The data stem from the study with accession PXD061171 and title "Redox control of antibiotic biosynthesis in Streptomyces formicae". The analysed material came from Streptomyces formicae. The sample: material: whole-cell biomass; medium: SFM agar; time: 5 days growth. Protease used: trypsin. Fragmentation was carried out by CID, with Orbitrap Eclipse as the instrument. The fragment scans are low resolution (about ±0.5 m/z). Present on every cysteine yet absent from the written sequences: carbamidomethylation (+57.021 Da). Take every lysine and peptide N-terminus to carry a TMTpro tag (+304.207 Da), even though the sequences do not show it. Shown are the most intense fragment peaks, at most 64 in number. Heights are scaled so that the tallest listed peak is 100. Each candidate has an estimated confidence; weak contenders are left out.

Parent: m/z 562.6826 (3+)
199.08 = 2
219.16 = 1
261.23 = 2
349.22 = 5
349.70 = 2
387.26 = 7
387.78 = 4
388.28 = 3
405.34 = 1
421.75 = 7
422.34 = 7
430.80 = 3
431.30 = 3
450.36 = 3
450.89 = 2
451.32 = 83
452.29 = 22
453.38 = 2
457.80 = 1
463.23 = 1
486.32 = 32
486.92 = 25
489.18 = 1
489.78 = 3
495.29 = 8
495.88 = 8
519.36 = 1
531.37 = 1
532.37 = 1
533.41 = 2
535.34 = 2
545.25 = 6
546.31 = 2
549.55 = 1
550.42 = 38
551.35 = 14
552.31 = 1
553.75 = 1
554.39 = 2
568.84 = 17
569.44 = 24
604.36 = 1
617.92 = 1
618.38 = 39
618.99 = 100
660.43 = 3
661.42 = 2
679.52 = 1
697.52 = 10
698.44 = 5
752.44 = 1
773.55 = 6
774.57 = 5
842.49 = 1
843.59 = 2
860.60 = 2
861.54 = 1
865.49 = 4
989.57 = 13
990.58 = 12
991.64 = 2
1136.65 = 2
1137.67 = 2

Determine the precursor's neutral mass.
Multiplying (m/z − 1.00728) by 3 gives a neutral mass of 1685.026 Da.

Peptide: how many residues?
9 residues.

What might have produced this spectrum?
#1 LIELSEFVK (very strong, 99%)

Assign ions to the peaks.
y1 (451.32), b8++ (618.38), y2 (550.42), b6-H2O++ (486.32), y1 13C (452.29), b7++ (568.84), y2 13C (551.35), b6 (989.57), y3 (697.52), b6++ (495.29), b5-H2O++ (421.75), b4++ (387.26), b4 (773.55), y3 13C (698.44), y3++ (349.22), b3 (660.43), b5++ (430.80), b5 (860.60), b3 13C (661.42), b7 (1136.65), b5 13C (861.54)